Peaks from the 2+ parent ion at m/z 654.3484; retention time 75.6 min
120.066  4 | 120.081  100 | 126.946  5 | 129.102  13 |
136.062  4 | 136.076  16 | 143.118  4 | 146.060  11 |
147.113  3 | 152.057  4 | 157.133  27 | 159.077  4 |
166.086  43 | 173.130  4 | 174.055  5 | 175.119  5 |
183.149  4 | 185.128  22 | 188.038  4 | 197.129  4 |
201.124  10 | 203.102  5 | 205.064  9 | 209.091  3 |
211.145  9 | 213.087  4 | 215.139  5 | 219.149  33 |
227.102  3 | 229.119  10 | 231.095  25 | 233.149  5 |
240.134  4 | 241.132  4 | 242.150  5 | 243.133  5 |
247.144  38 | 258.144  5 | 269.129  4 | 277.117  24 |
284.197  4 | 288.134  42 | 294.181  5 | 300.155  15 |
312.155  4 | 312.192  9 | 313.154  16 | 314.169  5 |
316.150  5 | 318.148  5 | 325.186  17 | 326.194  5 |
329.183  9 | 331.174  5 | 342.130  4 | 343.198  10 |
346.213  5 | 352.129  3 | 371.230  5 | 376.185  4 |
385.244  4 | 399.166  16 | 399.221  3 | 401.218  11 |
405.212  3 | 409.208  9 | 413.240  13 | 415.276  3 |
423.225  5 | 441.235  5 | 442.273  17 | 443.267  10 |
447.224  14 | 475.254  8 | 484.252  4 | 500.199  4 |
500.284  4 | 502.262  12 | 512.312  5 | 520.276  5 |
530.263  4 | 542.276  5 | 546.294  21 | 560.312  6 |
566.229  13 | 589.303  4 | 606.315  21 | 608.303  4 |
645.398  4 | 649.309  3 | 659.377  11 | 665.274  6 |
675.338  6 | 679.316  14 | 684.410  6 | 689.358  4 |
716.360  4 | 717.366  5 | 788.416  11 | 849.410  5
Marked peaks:
* 120.081 = Imm-F
* 247.144 = b2
* 219.149 = a2
* 546.294 = b5
* 300.155 = internal-VEA
* 447.224 = internal-FVEA
* 413.240 = internal-VEAI
* 502.262 = y4-H2O
* 788.416 = b7
* 659.377 = b6
* 401.218 = internal-PW[+3.9949]L
* 475.254 = b4
* 233.149 = y2
* 423.225 = y3
* 215.139 = y2-H2O
* 346.213 = b3
* 314.169 = internal-EAI
* 520.276 = y4
* 530.263 = internal-IEPW[+3.9949]
* 120.066 = y1
* 376.185 = internal-FVE
* 405.212 = y3-H2O
* 649.309 = y5
Possible identities:
1. VFVEAIEPW[+3.9949]LT, 90%
Modifications: oxidation to kynurenine on W9 | Formula: C63H94N12O18 | Calculated monoisotopic mass: 1306.6809 Da | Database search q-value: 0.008 | From protein: palmitoyl-CoA hydrolase (ppt2-a, A0A2B4SL32) | Taxon: Stylophora pistillata | Observed mass: 1306.682 Da

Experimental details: Digestion: trypsin. Fragmentation | HCD.